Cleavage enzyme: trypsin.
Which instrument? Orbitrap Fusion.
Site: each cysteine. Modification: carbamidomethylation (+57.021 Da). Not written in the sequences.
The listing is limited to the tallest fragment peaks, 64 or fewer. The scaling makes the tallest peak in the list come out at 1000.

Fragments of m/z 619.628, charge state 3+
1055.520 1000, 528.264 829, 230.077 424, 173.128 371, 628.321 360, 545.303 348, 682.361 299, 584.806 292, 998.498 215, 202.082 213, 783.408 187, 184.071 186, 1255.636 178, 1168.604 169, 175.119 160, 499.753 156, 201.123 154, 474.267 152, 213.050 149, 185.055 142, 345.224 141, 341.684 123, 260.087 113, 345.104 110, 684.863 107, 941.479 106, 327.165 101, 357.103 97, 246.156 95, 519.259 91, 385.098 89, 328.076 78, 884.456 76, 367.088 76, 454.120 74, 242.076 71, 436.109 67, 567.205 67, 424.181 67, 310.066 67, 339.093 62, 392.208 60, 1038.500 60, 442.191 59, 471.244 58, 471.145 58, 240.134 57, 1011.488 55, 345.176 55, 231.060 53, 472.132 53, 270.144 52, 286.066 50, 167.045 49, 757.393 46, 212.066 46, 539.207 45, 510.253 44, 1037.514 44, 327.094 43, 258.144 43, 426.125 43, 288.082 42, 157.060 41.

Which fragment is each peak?
175.119 → y(1)
246.156 → y(2)
345.224 → y(3)
474.267 → y(4)
545.303 → y(5)
682.361 → y(6)
341.684 → y(6)^2
783.408 → y(7)
392.208 → y(7)^2
884.456 → y(8)
941.479 → y(9)
471.244 → y(9)^2
998.498 → y(10)
499.753 → y(10)^2
1055.520 → y(11)
528.264 → y(11)^2
1168.604 → y(12)
584.806 → y(12)^2
1255.636 → y(13)
628.321 → y(13)^2
684.863 → y(14)^2
230.077 → b(2)
345.104 → b(3)
1037.514 → y(11)-18
1038.500 → y(11)-17
519.259 → y(11)-18^2
212.066 → b(2)-18
213.050 → b(2)-17
327.094 → b(3)-18
328.076 → b(3)-17
385.098 → b(4)-17
471.145 → b(5)-18
472.132 → b(5)-17
202.082 → a(2)
173.128 → int. SL-28
201.123 → int. SL
231.060 → int. DD
240.134 → int. GSL-18
242.076 → int. DGS-18
258.144 → int. GSL
260.087 → int. DGS
288.082 → int. DDG
345.176 → int. GSLS

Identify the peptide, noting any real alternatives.
NDDGSLSIGGGTTHAEVAR, probability 99%

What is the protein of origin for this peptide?
Carbon monoxide dehydrogenase, medium subunit, putative (SPO1520, Q5LT94, Ruegeria pomeroyi), residues 62 to 80.